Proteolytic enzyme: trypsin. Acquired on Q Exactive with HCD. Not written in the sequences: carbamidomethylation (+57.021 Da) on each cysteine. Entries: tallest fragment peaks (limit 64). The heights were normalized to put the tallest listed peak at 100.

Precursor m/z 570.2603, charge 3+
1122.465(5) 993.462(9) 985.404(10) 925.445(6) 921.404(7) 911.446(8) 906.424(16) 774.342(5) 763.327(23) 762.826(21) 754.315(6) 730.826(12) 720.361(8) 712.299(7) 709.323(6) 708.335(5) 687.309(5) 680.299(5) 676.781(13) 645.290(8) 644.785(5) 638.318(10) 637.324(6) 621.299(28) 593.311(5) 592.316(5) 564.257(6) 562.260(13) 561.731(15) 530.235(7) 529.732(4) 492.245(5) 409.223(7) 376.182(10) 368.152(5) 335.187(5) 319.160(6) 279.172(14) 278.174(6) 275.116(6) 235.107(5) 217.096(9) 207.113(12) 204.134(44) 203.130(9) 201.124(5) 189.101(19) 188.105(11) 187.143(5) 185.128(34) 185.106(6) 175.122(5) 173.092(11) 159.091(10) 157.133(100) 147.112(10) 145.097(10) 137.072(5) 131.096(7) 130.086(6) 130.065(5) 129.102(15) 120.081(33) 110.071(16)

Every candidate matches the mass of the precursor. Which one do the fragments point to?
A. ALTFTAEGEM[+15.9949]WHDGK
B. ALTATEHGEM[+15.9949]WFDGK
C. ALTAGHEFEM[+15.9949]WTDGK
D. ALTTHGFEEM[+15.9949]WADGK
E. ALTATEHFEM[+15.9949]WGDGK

The answer is ALTATEHFEM[+15.9949]WGDGK, option E.

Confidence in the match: near certain
Peaks accounted for: 147.112 = y1, 204.134 = y2, 319.160 = y3, 376.182 = y4, 562.260 = y5, 985.404 = y8, 1122.465 = y9, 561.731 = y9^2, 676.781 = y11^2, 712.299 = y12^2, 762.826 = y13^2, 185.128 = b2, 129.102 = y1-H2O, 130.086 = y1-NH3, 774.342 = y7-CH4SO, 921.404 = y8-CH4SO, 644.785 = y11-CH4SO^2, 680.299 = y12-CH4SO^2, 730.826 = y13-CH4SO^2, 754.315 = y13-NH3^2, 157.133 = a2, 564.257 = precursor-H2O^3, 145.097 = TA-CO internal, 173.092 = TA internal, 110.071 = immonium H, 120.081 = immonium F, 159.091 = immonium W, 645.290 = y11-CH4SO^2 M+1, 763.327 = y13^2 M+1